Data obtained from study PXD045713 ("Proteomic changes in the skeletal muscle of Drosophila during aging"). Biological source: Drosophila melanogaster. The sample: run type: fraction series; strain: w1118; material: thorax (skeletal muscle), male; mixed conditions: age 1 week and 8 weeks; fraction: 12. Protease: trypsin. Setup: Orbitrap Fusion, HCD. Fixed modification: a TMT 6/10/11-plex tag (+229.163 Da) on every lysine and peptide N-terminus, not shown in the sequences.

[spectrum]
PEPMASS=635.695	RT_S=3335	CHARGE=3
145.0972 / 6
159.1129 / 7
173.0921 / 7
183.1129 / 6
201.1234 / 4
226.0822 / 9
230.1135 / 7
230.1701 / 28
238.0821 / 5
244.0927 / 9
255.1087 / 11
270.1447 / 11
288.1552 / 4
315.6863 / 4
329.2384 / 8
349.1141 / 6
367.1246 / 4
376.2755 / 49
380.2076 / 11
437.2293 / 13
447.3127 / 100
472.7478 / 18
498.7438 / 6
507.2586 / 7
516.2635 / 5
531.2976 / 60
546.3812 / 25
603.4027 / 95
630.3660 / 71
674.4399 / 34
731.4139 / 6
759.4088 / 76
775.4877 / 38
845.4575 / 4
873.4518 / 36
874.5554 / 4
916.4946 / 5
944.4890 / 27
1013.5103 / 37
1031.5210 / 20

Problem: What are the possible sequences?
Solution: VSDVENASVTAGVAK, high, 99%

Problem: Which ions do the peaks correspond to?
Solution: {"145.0972": "int TA-CO", "173.0921": "int TA", "183.1129": "int VT-H2O", "201.1234": "int VT", "226.0822": "int EN-H2O", "230.1135": "int TAG", "230.1701": "whole tag", "244.0927": "int EN", "270.1447": "int SVT-H2O", "288.1552": "int SVT", "329.2384": "b1", "376.2755": "y1", "447.3127": "y2", "531.2976": "b3", "546.3812": "y3", "603.4027": "y4", "630.3660": "b4", "674.4399": "y5", "731.4139": "a5", "759.4088": "b5", "775.4877": "y6", "845.4575": "a6", "873.4518": "b6", "874.5554": "y7", "916.4946": "a7", "944.4890": "b7", "1013.5103": "b8-H2O", "1031.5210": "b8"}

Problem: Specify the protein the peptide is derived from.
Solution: Protein DEK (Dek, Q8T0D3), residues 25 to 39.